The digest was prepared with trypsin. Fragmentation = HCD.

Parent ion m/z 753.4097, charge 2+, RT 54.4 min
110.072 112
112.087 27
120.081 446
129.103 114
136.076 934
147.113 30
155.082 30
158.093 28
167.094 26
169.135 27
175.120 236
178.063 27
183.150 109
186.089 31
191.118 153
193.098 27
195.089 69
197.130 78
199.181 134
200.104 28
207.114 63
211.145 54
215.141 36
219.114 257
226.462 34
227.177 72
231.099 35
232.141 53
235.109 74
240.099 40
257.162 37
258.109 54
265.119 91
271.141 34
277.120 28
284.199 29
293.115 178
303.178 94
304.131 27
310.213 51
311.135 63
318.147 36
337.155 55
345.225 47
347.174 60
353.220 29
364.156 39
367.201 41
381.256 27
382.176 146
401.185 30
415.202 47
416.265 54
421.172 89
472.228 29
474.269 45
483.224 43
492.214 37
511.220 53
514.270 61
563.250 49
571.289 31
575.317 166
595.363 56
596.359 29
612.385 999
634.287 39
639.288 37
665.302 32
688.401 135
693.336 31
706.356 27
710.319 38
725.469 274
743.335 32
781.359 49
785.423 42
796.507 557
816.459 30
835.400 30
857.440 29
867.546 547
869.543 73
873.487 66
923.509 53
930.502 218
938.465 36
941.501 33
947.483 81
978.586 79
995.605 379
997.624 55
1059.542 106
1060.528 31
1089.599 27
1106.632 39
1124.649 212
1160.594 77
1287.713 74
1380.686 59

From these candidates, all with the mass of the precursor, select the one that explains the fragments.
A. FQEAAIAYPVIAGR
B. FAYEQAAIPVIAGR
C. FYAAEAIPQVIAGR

FAYEQAAIPVIAGR, candidate B.

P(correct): 99%
Peak annotations: [(112.09, "R-NH3 immonium"), (120.08, "F immonium"), (136.08, "Y immonium"), (158.09, "y1-NH3"), (169.14, "internal-PV-CO"), (175.12, "y1"), (183.15, "internal-IP-CO"), (191.12, "a2"), (197.13, "internal-PV"), (200.10, "internal-QA"), (207.11, "internal-AY-CO"), (211.15, "internal-IP"), (219.11, "b2"), (232.14, "y2"), (235.11, "internal-AY"), (240.10, "internal-EQ-H2O"), (258.11, "internal-EQ"), (265.12, "internal-YE-CO"), (271.14, "internal-QAA"), (284.20, "internal-VIA"), (293.12, "internal-YE"), (303.18, "y3"), (310.21, "internal-IPV"), (353.22, "internal-AAIP"), (382.18, "b3"), (416.27, "y4"), (421.17, "internal-YEQ"), (483.22, "a4"), (492.21, "internal-AYEQ"), (511.22, "b4"), (595.36, "y6-NH3"), (612.39, "y6"), (710.32, "b6"), (725.47, "y7"), (781.36, "b7"), (796.51, "y8"), (867.55, "y9"), (978.59, "y10-NH3"), (995.61, "y10"), (1106.63, "y11-H2O"), (1124.65, "y11"), (1287.71, "y12")]